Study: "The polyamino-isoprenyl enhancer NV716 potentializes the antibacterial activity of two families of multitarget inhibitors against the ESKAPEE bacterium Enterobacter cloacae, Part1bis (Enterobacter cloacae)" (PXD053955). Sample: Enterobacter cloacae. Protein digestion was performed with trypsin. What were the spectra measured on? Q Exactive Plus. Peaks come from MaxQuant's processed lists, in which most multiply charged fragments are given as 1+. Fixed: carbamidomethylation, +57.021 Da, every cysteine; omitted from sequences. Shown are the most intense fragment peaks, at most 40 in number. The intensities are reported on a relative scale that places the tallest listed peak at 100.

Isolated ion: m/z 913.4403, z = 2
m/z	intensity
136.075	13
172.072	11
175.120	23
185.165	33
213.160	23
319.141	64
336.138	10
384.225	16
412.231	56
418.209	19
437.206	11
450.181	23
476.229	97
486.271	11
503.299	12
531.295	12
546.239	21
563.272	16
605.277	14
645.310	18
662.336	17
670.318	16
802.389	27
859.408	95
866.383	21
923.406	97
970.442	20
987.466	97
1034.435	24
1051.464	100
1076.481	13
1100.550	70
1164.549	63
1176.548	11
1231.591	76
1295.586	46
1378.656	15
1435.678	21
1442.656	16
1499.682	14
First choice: VINGFMIQGGGFEPGM(ox)R
Confidence in the match: 95%
Molecular formula: C80H124N22O23S2; Share of listed intensity explained: 89%; Cleavages seen: 11 of 16; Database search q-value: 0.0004; Protein match: Peptidyl-prolyl cis-trans isomerase (ppiB, A0A157JGN9); Organism: Enterobacter cloacae; Precursor neutral mass: 1824.866 Da
Peak assignments:
mz,ion
175.120,y1
476.229,y4
605.277,y5
866.383,y8
923.406,y9
1051.464,y10
1164.549,y11
1295.586,y12
1442.656,y13
1499.682,y14
213.160,b2
384.225,b4
531.295,b5
662.336,b6
412.231,y4-CH4SO
802.389,y8-CH4SO
859.408,y9-CH4SO
987.466,y10-CH4SO
1034.435,y10-NH3
1100.550,y11-CH4SO
1231.591,y12-CH4SO
1378.656,y13-CH4SO
1435.678,y14-CH4SO
645.310,b6-NH3
185.165,a2
503.299,a5
172.072,int. NG
319.141,int. NGF
336.138,int. GFM
450.181,int. NGFM